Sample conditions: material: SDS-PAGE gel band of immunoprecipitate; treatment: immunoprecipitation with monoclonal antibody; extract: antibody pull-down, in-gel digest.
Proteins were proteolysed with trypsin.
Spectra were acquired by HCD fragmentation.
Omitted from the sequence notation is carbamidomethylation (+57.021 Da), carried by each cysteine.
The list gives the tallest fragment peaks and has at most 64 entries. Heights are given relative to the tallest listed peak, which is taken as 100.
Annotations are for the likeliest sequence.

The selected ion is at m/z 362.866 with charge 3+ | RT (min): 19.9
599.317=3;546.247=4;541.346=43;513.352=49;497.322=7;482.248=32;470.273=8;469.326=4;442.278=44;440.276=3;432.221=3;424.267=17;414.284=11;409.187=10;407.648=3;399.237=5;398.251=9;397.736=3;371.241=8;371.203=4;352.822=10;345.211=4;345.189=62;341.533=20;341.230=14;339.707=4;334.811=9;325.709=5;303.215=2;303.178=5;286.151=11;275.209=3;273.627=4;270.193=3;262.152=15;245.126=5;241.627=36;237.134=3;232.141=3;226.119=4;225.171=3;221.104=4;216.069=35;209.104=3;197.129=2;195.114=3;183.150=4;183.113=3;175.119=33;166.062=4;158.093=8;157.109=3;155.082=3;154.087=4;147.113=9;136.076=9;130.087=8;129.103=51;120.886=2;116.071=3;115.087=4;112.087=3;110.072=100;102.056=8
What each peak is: 175.119 is y1; 262.152 is y2; 409.187 is y3; 546.247 is y4; 273.627 is y4 2+; 270.193 is b2; 341.230 is b3; 442.278 is b4; 541.346 is b5; 339.707 is b6 2+; 157.109 is y1-H2O; 158.093 is y1-NH3; 245.126 is y2-NH3; 345.189 is y3-CH4SO; 482.248 is y4-CH4SO; 241.627 is y4-CH4SO 2+; 424.267 is b4-H2O; 414.284 is a4; 513.352 is a5; 341.533 is p-CH4SO 3+; 110.072 is Imm-H; 112.087 is Imm-R-NH3
First choice: RLATVHM(ox)SR (firm)
Mods: oxidation on M7
Calculated monoisotopic mass: 1085.5764 Da
Matched intensity: 65%
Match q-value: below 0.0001
Protein match: Putative lipid scramblase CLPTM1 (CLPTM1, O96005)
Observed mass: 1085.576 Da